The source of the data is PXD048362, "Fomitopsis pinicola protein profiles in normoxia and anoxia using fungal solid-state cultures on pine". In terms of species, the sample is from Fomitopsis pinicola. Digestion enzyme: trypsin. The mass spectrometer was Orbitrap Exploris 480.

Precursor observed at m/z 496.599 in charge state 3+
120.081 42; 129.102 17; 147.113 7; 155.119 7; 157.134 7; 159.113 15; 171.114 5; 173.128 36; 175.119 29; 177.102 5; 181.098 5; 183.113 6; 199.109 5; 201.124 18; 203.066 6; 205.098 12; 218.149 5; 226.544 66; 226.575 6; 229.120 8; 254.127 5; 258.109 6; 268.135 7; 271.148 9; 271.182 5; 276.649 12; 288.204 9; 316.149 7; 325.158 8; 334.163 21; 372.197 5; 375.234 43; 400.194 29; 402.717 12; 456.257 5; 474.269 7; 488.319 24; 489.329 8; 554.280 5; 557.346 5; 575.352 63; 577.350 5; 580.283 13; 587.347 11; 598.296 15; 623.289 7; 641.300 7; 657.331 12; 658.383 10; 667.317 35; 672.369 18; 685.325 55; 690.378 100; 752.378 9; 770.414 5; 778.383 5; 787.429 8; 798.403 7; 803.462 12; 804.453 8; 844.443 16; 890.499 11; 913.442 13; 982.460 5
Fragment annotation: 175.119 y1 +R | 288.204 y2 +I | 375.234 y3 +S | 488.319 y4 +L | 575.352 y5 +S | 690.378 y6 +D | 803.462 y7 +L | 890.499 y8 +S | 271.148 b2 +NR | 400.194 b3 +E | 598.296 b5 +PT | 685.325 b6 +S | 798.403 b7 +L | 913.442 b8 +D | 657.331 b12^2 | 557.346 y5-H2O | 672.369 y6-H2O | 254.127 b2-NH3 | 580.283 b5-H2O | 667.317 b6-H2O | 334.163 b6-H2O^2 | 982.460 b9-H2O | 372.197 a3 | 770.414 a7 | 171.114 PT-CO internal | 173.128 SL-CO internal | 181.098 PT-H2O internal | 183.113 SL-H2O internal | 199.109 PT internal | 201.124 SL internal | 203.066 DS internal | 229.120 LD internal | 316.149 SLD internal
Peptide matches:
- NREPTSLDSLSIR (almost certain)
Calculated monoisotopic mass: 1486.7740 Da
Share of listed intensity explained: 65%
Bond coverage: 10 of 12
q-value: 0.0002
Protein match: Small nuclear ribonucleoprotein Sm D1 (FOMPIDRAFT_1033080, S8DQN3)
Residues: 49-61
Neutral mass: 1486.775 Da